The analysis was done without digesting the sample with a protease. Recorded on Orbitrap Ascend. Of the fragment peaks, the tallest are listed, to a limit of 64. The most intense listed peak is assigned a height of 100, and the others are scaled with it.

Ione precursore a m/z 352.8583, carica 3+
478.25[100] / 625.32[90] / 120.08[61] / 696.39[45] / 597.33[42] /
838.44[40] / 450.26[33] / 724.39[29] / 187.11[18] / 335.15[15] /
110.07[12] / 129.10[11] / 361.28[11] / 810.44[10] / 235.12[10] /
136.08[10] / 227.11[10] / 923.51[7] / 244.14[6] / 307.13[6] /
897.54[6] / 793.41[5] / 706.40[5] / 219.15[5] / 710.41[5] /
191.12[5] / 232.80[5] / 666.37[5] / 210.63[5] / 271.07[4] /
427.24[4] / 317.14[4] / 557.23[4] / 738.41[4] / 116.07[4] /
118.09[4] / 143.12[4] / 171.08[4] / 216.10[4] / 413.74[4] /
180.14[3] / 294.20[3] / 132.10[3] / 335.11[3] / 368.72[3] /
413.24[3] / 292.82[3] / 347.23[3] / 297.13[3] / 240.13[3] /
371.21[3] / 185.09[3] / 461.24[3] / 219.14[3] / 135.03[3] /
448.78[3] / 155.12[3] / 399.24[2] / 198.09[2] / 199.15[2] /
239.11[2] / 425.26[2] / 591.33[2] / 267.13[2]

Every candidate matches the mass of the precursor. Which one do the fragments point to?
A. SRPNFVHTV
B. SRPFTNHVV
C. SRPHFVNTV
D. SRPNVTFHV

Option C.

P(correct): 99%
Annotated peaks:
mz,ion
118.09,y1
219.14,y2
244.14,b2
478.25,b4
625.32,b5
724.39,b6
838.44,b7
227.11,b2-NH3
461.24,b8-H2O++
450.26,a4
597.33,a5
696.39,a6
810.44,a7
198.09,internal NT-H2O
216.10,internal NT
235.12,internal PH
110.07,Imm-H
120.08,Imm-F